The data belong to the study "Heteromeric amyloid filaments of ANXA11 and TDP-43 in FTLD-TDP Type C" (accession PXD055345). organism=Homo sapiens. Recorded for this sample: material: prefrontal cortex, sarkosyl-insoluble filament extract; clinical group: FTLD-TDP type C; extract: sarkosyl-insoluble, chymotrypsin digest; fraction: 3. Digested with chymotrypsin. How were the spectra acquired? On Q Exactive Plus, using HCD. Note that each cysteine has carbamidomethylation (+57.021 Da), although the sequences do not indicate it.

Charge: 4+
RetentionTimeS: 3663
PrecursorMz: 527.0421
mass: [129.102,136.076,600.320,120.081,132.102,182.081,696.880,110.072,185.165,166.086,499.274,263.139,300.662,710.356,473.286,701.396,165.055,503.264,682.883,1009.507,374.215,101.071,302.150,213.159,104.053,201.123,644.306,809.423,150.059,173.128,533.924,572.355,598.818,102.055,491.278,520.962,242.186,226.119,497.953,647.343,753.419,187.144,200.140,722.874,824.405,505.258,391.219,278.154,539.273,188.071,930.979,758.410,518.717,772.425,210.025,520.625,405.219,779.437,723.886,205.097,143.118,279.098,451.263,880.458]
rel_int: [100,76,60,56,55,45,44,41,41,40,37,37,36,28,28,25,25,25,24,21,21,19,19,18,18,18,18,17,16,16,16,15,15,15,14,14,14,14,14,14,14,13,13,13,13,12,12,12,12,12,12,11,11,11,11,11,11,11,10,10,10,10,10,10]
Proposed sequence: LKDQELSPREPVLPPQKM (99%)
Modified residues: none
Calculated monoisotopic mass: 2104.1351 Da
Intensity explained: 22%
Backbone bonds with an ion: 9 of 17
From protein: NADH dehydrogenase [ubiquinone] 1 beta subcomplex subunit 6 (NDUFB6, O95139)
Organism: Homo sapiens
Neutral mass: 2104.139 Da
Interpreted peaks:
  101.071 immonium Q
  102.055 immonium E
  104.053 immonium M
  150.059 y1
  242.186 b2
  278.154 y2
  300.662 y5 2+
  497.953 y13 3+
  503.264 y4
  598.818 b10 2+
  600.320 y5
  647.343 b11 2+
  696.880 b12 2+
  753.419 b13 2+